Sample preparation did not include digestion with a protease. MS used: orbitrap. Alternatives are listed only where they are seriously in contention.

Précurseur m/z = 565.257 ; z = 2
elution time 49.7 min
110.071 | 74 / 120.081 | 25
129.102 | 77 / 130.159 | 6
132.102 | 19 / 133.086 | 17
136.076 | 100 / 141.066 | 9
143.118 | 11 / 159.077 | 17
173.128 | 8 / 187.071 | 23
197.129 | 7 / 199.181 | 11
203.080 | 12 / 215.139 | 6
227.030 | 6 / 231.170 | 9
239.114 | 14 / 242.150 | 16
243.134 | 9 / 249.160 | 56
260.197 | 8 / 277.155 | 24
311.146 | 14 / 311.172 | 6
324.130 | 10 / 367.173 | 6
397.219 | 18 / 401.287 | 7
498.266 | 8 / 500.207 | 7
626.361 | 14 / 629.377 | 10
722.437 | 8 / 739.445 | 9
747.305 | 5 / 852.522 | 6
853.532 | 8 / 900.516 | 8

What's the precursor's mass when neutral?
1128.499 Da. Working: subtract the proton mass 1.00728 from the m/z, then multiply by 2.

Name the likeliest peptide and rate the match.
GEHFEFHNL (good)

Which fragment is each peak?
110.07  H immonium
120.08  F immonium
132.10  y1
159.08  a2
187.07  b2
324.13  b3
747.31  b6
Another precursor seems to contribute: YLLLKTHQL, charge 2, m/z 564.84; its peaks: b2 277.16, y3 397.22, y4 498.27, y5 626.36, y6 739.45